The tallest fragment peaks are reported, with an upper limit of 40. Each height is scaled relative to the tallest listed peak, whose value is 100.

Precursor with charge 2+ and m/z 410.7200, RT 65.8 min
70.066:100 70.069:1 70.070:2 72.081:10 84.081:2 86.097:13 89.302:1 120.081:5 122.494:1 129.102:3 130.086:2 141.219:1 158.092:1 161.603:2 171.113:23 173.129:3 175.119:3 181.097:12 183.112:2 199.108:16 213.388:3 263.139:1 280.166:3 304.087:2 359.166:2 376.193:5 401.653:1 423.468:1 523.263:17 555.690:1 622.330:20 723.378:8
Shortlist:
1) PTVFNSR (confidence 99%)
Theoretical neutral mass: 819.4239 Da
Intensity explained: 84%
Cleavages seen: 5 of 6
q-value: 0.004
Precursor neutral mass: 819.425 Da
Identified fragments: 70.07 [immonium P], 72.08 [immonium V], 120.08 [immonium F], 158.09 [y(1)-NH3], 171.11 [a(2)], 175.12 [y(1)], 181.10 [b(2)-H2O], 199.11 [b(2)], 280.17 [b(3)-H2O], 359.17 [y(3)-NH3], 376.19 [y(3)], 523.26 [y(4)], 622.33 [y(5)], 723.38 [y(6)]

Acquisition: Species: Maribacter sp. MAR_2009_72. Recorded for this sample: strain: MAR_2009_72 (DSM 29384); material: cells; medium: HaHa_100V with 0.3 g/L casamino acids; treatment: galactose; dose: 2 g/L; time: harvest at OD600 0.25. The digest was prepared with trypsin. Measured on Q Exactive HF (HCD).